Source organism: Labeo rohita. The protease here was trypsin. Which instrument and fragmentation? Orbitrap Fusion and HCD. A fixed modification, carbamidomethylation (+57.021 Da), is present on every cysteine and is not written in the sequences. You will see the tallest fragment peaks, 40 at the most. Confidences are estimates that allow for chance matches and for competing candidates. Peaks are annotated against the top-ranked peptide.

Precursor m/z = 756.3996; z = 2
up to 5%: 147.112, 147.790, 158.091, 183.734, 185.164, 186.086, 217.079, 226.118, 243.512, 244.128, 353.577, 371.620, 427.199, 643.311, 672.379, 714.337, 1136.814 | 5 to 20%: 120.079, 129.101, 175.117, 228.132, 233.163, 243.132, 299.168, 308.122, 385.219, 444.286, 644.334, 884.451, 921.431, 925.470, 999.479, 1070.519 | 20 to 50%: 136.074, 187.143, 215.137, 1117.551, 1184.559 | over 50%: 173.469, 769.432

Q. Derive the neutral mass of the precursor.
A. 1510.785 Da; that is (m/z − 1.00728) times 2.

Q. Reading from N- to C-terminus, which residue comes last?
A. Arginine (R).

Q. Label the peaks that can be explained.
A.
mz,ion
175.117,y(1)
444.286,y(4)
672.379,y(6)
769.432,y(7)
385.219,y(7)(2+)
884.451,y(8)
999.479,y(9)
1070.519,y(10)
1184.559,y(11)
215.137,b(2)
158.091,y(1)-NH3
187.143,a(2)
186.086,int. NA
228.132,int. IN
299.168,int. INA

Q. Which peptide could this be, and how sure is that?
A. TLINADDPPMAVVR - secure
Further peaks fit a co-eluting peptide: SGYIFIQTDKPVYNPGDTVR/3 at m/z 757.39, with b(3) 308.122, y(6) 644.334, y(8) 921.431, y(10) 1117.551